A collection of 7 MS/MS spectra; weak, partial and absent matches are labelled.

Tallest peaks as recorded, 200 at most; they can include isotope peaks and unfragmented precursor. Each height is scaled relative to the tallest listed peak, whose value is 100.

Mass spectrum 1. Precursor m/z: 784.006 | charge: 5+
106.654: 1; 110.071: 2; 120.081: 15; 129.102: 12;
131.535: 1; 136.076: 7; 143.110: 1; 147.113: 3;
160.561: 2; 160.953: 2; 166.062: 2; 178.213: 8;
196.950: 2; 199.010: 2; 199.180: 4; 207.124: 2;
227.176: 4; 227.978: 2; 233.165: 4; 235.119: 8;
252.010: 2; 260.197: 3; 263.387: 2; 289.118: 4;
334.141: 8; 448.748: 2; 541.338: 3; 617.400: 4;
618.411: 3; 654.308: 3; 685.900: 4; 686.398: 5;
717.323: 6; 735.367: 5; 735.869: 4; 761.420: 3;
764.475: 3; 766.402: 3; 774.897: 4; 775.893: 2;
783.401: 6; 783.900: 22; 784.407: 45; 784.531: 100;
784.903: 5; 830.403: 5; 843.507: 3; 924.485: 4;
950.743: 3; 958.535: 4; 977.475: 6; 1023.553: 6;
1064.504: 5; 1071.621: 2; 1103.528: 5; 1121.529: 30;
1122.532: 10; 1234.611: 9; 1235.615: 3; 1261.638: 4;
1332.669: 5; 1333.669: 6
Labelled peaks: -
ID: unassigned

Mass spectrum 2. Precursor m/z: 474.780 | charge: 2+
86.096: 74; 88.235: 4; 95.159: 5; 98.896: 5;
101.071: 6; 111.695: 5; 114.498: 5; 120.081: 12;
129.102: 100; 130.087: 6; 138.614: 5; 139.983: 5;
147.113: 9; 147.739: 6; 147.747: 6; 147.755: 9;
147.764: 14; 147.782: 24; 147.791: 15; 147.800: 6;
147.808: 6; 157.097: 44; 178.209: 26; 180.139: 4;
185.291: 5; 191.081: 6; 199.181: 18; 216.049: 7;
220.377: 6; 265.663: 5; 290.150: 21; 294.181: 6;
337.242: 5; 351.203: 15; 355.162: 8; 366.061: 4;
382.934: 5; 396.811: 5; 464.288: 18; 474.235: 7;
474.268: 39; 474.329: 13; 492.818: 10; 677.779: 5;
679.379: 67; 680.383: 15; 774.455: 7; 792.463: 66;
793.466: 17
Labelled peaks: 86.10 is L/I immonium; 101.07 is Q immonium; 120.08 is F immonium; 129.10 is y(1)-H2O; 130.09 is y(1)-NH3; 147.11 is y(1); 294.18 is y(2); 351.20 is y(3); 464.29 is y(4); 679.38 is y(6); 680.38 is y(6) M+1; 774.46 is y(7)-H2O; 792.46 is y(7); 793.47 is y(7) M+1
ID: [Acetyl]-ILSQLGFK via the M+1 peak
Confidence in the match: 90%
Other contenders: nothing close

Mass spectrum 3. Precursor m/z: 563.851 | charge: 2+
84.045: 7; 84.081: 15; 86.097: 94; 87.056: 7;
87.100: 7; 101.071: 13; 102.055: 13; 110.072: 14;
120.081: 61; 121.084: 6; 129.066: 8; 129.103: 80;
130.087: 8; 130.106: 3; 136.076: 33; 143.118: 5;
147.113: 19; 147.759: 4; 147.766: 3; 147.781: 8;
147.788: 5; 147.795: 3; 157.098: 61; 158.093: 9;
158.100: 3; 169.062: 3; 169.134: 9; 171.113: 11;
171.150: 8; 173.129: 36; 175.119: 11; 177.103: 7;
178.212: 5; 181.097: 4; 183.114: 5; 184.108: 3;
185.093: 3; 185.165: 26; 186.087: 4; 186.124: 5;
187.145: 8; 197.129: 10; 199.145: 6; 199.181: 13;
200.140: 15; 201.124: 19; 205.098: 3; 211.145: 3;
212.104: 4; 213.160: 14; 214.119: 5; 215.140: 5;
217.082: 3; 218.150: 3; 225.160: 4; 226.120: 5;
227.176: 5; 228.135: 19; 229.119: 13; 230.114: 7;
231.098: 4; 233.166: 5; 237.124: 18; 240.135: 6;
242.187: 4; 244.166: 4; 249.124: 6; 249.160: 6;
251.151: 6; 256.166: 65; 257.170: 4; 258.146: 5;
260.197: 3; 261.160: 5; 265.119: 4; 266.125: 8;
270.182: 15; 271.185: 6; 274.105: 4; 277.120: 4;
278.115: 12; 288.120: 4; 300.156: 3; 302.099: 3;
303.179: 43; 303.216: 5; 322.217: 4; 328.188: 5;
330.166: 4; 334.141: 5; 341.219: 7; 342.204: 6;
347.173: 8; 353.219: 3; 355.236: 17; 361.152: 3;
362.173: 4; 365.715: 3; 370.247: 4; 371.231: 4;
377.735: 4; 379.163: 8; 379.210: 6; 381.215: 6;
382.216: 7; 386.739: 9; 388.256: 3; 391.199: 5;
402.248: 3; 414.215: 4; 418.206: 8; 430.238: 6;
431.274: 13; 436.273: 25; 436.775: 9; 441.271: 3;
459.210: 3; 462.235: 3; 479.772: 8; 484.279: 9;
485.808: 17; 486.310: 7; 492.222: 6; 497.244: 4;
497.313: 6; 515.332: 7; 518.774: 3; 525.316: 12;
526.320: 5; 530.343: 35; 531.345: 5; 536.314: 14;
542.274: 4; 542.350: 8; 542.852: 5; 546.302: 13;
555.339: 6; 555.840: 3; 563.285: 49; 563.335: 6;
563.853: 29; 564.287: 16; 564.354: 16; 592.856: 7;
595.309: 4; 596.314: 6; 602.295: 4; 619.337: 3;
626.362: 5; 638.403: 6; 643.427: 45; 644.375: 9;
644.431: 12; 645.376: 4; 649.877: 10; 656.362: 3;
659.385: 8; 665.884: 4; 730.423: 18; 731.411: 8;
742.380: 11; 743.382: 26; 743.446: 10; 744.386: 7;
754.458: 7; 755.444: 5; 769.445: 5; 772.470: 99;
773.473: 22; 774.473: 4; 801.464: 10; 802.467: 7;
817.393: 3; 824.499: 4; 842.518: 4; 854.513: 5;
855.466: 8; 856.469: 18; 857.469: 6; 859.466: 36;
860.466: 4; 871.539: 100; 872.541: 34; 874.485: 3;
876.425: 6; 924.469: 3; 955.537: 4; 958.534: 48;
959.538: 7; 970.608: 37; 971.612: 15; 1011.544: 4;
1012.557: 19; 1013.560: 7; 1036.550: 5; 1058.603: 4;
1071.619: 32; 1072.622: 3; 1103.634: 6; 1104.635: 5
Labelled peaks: 84.05 is E-H2O immonium; 84.08 is K-NH3 immonium; 86.10 is L/I immonium; 87.10 is L/I immonium M+1; 101.07 is Q immonium; 102.06 is E immonium; 129.10 is y(1)-H2O; 130.09 is y(1)-NH3; 130.11 is y(1)-H2O M+1; 147.11 is y(1); 227.18 is a(2); 303.22 is y(2); 322.22 is y(5) 2+; 328.19 is int(VVE); 341.22 is int(IVQ); 342.20 is int(VEI); 377.74 is y(6)-H2O 2+; 386.74 is y(6) 2+; 431.27 is y(3); 436.27 is y(7) 2+; 436.78 is y(7) 2+ M+1; 441.27 is int(VVEI); 485.81 is y(8) 2+; 486.31 is y(8) 2+ M+1; 530.34 is y(4); 531.35 is y(4) M+1; 643.43 is y(5); 644.43 is y(5) M+1; 754.46 is y(6)-H2O; 755.44 is y(6)-NH3; 772.47 is y(6); 773.47 is y(6) M+1; 774.47 is y(6) M+2; 854.51 is y(7)-NH3; 871.54 is y(7); 872.54 is y(7) M+1; 970.61 is y(8); 971.61 is y(8) M+1
ID: [Acetyl]-IVVEIVQRK via the M+1 peak
Confidence in the match: 90%
Other contenders: nothing close

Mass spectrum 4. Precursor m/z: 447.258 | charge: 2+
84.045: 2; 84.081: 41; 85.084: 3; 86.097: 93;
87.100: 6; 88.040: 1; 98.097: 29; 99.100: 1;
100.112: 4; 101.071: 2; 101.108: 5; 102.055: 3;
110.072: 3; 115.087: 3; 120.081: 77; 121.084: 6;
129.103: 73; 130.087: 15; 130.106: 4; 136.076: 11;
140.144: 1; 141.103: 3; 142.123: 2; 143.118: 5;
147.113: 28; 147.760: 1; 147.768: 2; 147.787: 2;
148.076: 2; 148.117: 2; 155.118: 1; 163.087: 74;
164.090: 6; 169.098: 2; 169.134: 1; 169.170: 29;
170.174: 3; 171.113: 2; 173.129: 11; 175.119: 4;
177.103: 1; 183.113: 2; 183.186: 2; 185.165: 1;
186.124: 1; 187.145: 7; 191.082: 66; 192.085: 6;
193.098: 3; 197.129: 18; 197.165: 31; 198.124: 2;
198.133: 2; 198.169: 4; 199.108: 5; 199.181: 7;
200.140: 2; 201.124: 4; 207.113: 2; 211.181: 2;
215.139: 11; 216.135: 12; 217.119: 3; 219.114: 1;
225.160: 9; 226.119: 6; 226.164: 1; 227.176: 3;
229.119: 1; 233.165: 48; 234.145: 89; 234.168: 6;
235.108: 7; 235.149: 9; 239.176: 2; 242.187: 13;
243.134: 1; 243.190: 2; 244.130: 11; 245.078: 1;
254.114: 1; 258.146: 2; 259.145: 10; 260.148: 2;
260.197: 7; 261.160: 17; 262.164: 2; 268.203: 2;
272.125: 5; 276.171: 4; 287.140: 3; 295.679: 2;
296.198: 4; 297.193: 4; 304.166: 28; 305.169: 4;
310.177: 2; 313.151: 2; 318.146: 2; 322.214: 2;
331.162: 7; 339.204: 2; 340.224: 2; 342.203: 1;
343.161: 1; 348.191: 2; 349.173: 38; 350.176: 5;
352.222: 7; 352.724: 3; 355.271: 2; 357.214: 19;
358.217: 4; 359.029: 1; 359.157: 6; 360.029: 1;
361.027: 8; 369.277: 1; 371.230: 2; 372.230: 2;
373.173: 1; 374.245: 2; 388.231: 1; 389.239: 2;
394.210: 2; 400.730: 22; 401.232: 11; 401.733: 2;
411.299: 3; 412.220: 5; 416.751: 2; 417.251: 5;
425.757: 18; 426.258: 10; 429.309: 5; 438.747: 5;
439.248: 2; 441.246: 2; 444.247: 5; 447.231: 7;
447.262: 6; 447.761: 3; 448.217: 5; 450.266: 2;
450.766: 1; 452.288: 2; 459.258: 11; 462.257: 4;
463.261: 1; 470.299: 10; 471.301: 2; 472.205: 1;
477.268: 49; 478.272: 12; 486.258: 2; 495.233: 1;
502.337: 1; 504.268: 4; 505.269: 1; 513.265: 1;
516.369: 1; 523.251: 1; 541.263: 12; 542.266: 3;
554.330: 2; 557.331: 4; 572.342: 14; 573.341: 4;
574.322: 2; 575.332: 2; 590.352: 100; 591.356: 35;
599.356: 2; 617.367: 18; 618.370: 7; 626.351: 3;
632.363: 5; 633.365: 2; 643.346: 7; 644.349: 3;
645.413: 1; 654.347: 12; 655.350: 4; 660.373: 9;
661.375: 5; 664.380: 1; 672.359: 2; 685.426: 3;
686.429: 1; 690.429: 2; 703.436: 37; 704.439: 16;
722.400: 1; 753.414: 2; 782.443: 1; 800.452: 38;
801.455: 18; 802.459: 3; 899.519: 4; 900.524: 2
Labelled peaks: 84.08 is K-NH3 immonium; 85.08 is K-NH3 immonium M+1; 86.10 is L/I immonium; 87.10 is L/I immonium M+1; 88.04 is D immonium; 101.11 is K immonium; 120.08 is F immonium; 121.08 is F immonium M+1; 129.10 is y(1)-H2O; 130.09 is y(1)-NH3; 130.11 is y(1)-H2O M+1; 147.11 is y(1); 216.14 is y(2)-H2O; 217.12 is y(2)-NH3; 234.15 is y(2); 235.15 is y(2) M+1; 295.68 is y(5) 2+; 331.16 is y(3)-H2O; 349.17 is y(3); 350.18 is y(3) M+1; 352.22 is y(6) 2+; 352.72 is y(6) 2+ M+1; 355.27 is int(IIK); 357.21 is int(IKD); 358.22 is int(IKD) M+1; 444.25 is int(IKDS); 459.26 is y(4)-H2O; 470.30 is int(IIKD); 471.30 is int(IIKD) M+1; 477.27 is y(4); 478.27 is y(4) M+1; 572.34 is y(5)-H2O; 573.34 is y(5)-H2O M+1; 590.35 is y(5); 591.36 is y(5) M+1; 685.43 is y(6)-H2O; 686.43 is y(6)-H2O M+1; 703.44 is y(6); 704.44 is y(6) M+1
ID: [Acetyl]-FIIKDSK via the M+1 peak
Confidence in the match: 90%
Other contenders: nothing close

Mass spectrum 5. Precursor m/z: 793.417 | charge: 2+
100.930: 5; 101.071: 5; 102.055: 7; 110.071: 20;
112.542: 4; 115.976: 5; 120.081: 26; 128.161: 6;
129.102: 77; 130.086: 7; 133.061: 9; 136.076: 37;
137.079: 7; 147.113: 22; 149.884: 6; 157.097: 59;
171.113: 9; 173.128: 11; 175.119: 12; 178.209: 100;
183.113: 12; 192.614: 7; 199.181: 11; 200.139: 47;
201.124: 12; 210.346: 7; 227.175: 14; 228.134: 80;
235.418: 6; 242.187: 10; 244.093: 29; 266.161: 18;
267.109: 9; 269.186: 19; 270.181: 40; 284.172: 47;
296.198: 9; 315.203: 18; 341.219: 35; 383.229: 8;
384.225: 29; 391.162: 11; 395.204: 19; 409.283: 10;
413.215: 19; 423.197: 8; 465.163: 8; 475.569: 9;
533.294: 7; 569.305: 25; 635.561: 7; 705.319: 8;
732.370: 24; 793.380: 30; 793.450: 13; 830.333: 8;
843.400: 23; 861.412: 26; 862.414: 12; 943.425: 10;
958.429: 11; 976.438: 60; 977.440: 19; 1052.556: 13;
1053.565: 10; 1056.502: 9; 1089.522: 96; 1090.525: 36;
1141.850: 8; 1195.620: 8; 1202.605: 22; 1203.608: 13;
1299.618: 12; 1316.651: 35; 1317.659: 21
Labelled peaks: 102.06 is E immonium; 110.07 is H immonium; 129.10 is y(1)-H2O; 130.09 is y(1)-NH3; 136.08 is Y immonium; 137.08 is Y immonium M+1; 147.11 is y(1); 266.16 is y(2)-H2O; 269.19 is b(2); 284.17 is y(2); 341.22 is int(INI); 383.23 is b(3); 395.20 is y(3)-H2O; 413.22 is y(3); 423.20 is int(GVEH); 465.16 is int(DEYG); 569.31 is y(5); 732.37 is y(6); 843.40 is y(7)-H2O; 861.41 is y(7); 862.41 is y(7) M+1; 958.43 is y(8)-H2O; 976.44 is y(8); 977.44 is y(8) M+1; 1089.52 is y(9); 1090.53 is y(9) M+1; 1202.61 is y(10); 1203.61 is y(10) M+1; 1299.62 is y(11)-NH3; 1316.65 is y(11); 1317.66 is y(11) M+1
ID: [Acetyl]-LINILDEYGVEHK via the M+1 peak
Confidence in the match: 99%
Other contenders: nothing close

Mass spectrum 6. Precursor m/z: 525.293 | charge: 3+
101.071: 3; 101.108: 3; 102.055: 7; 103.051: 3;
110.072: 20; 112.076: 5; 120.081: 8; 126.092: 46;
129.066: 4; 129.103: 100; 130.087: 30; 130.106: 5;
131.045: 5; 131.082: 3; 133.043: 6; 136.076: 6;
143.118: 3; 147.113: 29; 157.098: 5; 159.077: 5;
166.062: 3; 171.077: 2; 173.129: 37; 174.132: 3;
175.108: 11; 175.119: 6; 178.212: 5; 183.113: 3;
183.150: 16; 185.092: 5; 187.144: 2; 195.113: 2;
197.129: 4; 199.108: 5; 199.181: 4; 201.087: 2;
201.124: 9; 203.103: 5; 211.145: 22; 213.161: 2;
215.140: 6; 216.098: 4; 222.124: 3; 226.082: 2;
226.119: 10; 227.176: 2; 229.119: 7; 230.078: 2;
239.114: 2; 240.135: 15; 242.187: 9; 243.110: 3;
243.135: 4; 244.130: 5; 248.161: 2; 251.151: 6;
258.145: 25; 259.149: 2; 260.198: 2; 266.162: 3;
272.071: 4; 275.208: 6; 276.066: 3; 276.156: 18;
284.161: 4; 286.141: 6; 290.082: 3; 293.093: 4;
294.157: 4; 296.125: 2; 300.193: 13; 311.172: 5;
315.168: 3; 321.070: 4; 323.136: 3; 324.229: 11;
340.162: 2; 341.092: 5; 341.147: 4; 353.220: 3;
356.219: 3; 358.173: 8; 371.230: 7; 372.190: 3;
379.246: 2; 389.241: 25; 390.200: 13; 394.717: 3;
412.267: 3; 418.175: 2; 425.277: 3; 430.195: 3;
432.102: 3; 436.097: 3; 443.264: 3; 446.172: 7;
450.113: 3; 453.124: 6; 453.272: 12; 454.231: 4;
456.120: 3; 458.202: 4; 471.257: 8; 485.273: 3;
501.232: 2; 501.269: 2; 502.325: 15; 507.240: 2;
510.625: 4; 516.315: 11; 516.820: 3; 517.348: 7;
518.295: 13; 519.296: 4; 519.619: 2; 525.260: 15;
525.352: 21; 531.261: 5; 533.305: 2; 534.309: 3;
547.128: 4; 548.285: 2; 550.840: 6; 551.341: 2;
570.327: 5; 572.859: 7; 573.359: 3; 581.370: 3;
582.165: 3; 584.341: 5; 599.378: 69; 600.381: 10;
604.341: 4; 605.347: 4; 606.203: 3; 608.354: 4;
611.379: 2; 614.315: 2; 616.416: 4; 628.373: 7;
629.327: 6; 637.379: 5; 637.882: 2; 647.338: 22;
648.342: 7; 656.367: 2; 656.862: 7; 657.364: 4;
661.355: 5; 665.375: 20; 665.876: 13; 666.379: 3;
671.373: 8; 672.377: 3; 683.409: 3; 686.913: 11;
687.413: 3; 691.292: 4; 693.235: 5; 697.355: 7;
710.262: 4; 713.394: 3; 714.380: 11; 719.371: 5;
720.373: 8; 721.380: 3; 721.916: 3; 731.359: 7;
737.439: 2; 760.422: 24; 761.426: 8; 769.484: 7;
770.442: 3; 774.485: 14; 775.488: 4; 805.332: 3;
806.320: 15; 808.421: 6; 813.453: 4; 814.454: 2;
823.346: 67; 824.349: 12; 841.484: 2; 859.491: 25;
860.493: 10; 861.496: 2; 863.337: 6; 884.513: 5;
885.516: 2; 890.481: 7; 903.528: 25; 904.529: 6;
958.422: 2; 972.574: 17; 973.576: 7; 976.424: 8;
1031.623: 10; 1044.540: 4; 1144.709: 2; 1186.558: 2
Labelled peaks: 101.11 is K immonium; 102.06 is a(1); 129.10 is y(1)-H2O; 130.09 is y(1)-NH3; 130.11 is y(1)-H2O M+1; 147.11 is y(1); 215.14 is a(2); 243.14 is b(2); 258.15 is y(2)-H2O; 259.15 is y(2)-H2O M+1; 276.16 is y(2); 315.17 is y(5)-H2O 2+; 353.22 is int(IEK-H2O); 358.17 is int(NDK); 371.23 is int(IEK); 372.19 is y(3)-H2O; 390.20 is y(3); 471.26 is int(INDK); 485.27 is int(IEKN); 501.23 is int(EKNE); 501.27 is y(4)-NH3; 518.30 is y(4); 519.30 is y(4) M+1; 550.84 is y(9) 2+; 551.34 is y(9) 2+ M+1; 608.35 is y(10) 2+; 629.33 is y(5)-H2O; 647.34 is y(5); 648.34 is y(5) M+1; 656.37 is y(11)-H2O 2+; 656.86 is y(11)-NH3 2+; 657.36 is y(11)-NH3 2+ M+1; 665.38 is y(11) 2+; 665.88 is y(11) 2+ M+1; 666.38 is y(11) 2+ M+2; 721.92 is y(12) 2+; 760.42 is y(6); 761.43 is y(6) M+1; 841.48 is y(7)-H2O; 859.49 is y(7); 860.49 is y(7) M+1; 861.50 is y(7) M+2; 972.57 is y(8); 973.58 is y(8) M+1
ID: [Acetyl]-SINDKIVIEKNEK via the M+2 peak
Confidence in the match: 95%
Other contenders: [Acetyl]-SIN[Deamidated]DKIVIEKNEK via the M+1 peak - 5%

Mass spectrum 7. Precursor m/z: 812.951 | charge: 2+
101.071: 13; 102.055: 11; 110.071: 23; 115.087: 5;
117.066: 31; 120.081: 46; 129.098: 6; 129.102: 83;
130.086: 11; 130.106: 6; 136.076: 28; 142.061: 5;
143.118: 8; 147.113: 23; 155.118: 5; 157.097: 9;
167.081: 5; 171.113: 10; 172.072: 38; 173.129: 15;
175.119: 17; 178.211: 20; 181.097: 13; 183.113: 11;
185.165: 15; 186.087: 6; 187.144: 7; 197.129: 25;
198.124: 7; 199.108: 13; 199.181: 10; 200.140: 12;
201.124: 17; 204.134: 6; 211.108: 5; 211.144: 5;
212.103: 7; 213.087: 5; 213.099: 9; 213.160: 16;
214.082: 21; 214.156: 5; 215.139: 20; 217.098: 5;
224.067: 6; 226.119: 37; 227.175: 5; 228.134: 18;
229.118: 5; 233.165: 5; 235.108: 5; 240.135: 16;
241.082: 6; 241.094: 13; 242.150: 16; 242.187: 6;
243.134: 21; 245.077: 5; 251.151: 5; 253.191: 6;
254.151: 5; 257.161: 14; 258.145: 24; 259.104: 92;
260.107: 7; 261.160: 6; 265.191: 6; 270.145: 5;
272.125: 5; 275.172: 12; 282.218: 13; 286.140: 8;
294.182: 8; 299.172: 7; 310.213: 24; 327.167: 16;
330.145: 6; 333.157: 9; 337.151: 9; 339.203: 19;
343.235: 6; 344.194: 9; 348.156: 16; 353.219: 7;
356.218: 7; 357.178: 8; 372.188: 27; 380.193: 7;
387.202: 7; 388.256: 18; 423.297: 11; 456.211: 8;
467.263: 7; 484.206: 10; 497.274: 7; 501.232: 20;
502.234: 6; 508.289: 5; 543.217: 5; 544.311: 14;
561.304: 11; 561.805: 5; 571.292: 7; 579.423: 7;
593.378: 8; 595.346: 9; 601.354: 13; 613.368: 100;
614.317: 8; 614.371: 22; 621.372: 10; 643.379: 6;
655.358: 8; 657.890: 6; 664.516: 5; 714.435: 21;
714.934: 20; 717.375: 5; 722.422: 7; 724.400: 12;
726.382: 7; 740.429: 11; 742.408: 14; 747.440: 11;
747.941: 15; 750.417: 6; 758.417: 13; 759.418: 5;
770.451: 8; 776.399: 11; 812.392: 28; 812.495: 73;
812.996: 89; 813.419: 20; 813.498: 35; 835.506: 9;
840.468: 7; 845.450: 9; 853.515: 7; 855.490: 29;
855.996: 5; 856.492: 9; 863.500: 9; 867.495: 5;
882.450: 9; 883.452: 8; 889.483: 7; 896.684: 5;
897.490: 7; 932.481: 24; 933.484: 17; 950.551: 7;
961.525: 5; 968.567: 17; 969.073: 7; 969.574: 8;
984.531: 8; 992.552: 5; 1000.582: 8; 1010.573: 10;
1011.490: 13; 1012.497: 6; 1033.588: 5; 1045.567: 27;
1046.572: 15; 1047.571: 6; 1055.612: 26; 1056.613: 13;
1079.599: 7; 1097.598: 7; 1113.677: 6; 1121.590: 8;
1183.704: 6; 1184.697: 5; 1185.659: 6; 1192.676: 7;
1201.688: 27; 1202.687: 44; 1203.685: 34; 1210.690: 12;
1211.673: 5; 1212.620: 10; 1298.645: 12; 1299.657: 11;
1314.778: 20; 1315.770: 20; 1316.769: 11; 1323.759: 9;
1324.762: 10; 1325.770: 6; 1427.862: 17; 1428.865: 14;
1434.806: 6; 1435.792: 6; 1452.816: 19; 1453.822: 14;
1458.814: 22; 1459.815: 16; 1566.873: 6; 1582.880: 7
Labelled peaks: 101.07 is Q immonium; 102.06 is E immonium; 110.07 is H immonium; 120.08 is F immonium; 129.10 is y(1)-H2O; 130.09 is y(1)-NH3; 130.11 is y(1)-H2O M+1; 147.11 is y(1); 257.16 is y(2)-H2O; 258.15 is y(2)-NH3; 275.17 is y(2); 339.20 is int(PQL); 356.22 is int(IIE); 388.26 is y(3); 467.26 is int(PQLQ); 613.37 is y(5); 614.37 is y(5) M+1; 724.40 is y(6)-H2O; 742.41 is y(6); 855.49 is y(7); 856.49 is y(7) M+1; 950.55 is y(8)-H2O; 968.57 is y(8); 969.57 is y(8) M+1; 1055.61 is y(9); 1056.61 is y(9) M+1; 1185.66 is y(10)-NH3; 1202.69 is y(10); 1203.69 is y(10) M+1; 1434.81 is y(12)-H2O; 1435.79 is y(12)-NH3; 1452.82 is y(12); 1453.82 is y(12) M+1
ID: [Acetyl]-EHLFSIIEPQLQK via the M+1 peak
Confidence in the match: 90%
Other contenders: nothing close

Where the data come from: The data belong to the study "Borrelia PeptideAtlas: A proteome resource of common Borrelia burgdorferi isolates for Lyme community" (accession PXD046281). Sample from Borreliella burgdorferi. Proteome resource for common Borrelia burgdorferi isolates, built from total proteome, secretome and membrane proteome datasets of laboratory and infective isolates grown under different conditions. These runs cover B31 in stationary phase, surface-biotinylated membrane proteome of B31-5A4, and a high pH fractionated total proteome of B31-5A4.